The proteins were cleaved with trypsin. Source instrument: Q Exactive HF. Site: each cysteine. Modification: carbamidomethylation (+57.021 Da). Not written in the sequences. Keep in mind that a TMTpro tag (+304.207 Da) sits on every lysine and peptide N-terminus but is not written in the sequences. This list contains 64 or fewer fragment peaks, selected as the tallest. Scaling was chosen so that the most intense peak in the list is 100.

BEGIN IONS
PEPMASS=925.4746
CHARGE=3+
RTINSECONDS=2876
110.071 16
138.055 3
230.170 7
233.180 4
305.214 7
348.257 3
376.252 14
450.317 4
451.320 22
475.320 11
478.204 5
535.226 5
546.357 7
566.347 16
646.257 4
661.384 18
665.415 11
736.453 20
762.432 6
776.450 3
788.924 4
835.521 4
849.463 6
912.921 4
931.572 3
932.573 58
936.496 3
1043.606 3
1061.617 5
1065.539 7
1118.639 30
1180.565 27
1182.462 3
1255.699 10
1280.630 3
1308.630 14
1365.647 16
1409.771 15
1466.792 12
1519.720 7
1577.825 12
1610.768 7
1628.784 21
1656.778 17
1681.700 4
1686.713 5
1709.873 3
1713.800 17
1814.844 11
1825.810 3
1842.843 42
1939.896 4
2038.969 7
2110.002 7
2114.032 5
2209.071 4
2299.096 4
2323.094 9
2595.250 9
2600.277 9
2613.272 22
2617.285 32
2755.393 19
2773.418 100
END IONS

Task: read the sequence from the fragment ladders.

The neutral mass is 2773.402 Da for the 3+ precursor at m/z 925.4746.

The y series is read from the C-terminus and starts from water plus a proton (19.018):
y1 451.320: +432.302 = K(+304.21)
y2 566.347: +115.027 = D
y3 665.415: +99.068 = V
y4 736.453: +71.038 = A
y5 835.521: +99.068 = V
y6 932.573: +97.052 = P
y7 1061.617: +129.044 = E
y8 1118.639: +57.022 = G
y9 1255.699: +137.060 = H
y11 1409.771: +154.072 = a gap that could be G + P
y12 1466.792: +57.021 = G
y14 1709.873: +243.081 = a gap that could be D + Q, or E + N, or G + W
y(n) 2114.032: +404.159 = a stretch of undetermined residues
Last y -> MH+ (whole peptide): 660.38 = a stretch of undetermined residues

b ions: N-terminus first, starting mass one proton (1.007):
b1 376.252: +375.245 = A with the terminal +304.21
b2 475.320: +99.068 = V
b3 546.357: +71.037 = A
b4 661.384: +115.027 = D
b5 762.432: +101.048 = T
b6 849.463: +87.031 = S
b7 936.496: +87.033 = S
b8 1065.539: +129.043 = E
b9 1180.565: +115.026 = D
b10 1308.630: +128.065 = Q
b11 1365.647: +57.017 = G
b13 1519.720: +154.073 = a gap that could be G + P
b14 1656.778: +137.058 = H
b15 1713.800: +57.022 = G
b16 1842.843: +129.043 = E
b17 1939.896: +97.053 = P
b18 2038.969: +99.073 = V
b19 2110.002: +71.033 = A
b20 2209.071: +99.069 = V
From the final b ion to the whole peptide (MH+ minus water): 547.33 = a gap that could be D + K(+304.21)

Putting the steps together: AVADTSSEDQG(154.073 Da)HGEPVAVDK. This is not a full sequence.

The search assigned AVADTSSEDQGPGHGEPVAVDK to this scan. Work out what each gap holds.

PG weighs 154.074, for the gap of 154.073.
The peptide's calculated mass is 2773.402 Da.

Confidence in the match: 0.99
Assignments:
110.071 → imm H
305.214 → intact tag
348.257 → a1
376.252 → b1
451.320 → y1
475.320 → b2
478.204 → PGHGE internal
546.357 → b3
566.347 → y2
661.384 → b4
665.415 → y3
736.453 → y4
762.432 → b5
788.924 → y13-18(2+)
835.521 → y5
849.463 → b6
912.921 → b16-18(2+)
932.573 → y6
936.496 → b7
1043.606 → y7-18
1061.617 → y7
1065.539 → b8
1118.639 → y8
1180.565 → b9
1255.699 → y9
1280.630 → a10
1308.630 → b10
1365.647 → b11
1409.771 → y11
1466.792 → y12
1519.720 → b13
1577.825 → y13-17
1628.784 → a14
1656.778 → b14
1709.873 → y14
1713.800 → b15
1814.844 → a16
1825.810 → b16-17
1842.843 → b16
1939.896 → b17
2038.969 → b18
2110.002 → b19
2114.032 → y18
2209.071 → b20